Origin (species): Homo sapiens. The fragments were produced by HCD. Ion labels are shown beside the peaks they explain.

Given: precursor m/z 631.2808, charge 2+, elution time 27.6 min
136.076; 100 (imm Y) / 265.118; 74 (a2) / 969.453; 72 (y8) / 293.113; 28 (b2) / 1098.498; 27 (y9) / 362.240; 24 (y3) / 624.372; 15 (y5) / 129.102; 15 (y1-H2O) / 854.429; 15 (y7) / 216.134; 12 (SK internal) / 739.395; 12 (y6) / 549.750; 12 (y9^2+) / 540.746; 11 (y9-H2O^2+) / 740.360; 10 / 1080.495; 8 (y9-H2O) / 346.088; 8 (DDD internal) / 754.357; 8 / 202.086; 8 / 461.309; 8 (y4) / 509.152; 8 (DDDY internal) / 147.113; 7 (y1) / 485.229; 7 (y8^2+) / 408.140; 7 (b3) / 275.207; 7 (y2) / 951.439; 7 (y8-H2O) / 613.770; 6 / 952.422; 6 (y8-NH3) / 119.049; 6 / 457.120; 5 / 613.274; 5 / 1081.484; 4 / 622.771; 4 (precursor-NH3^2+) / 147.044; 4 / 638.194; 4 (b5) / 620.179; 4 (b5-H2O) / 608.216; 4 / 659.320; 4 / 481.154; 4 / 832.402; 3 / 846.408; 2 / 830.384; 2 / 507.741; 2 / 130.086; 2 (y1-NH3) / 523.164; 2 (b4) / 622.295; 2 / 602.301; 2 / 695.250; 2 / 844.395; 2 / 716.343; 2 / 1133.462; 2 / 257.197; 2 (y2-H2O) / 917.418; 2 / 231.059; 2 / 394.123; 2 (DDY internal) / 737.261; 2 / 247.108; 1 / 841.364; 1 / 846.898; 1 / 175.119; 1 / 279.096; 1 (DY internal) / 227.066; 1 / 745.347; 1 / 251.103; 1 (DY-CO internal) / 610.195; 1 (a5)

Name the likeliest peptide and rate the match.
YEDDDYVSKK
Assignment confidence: 99%

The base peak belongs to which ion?
Peak m/z 136.076 -> imm Y: the immonium ion of tyrosine.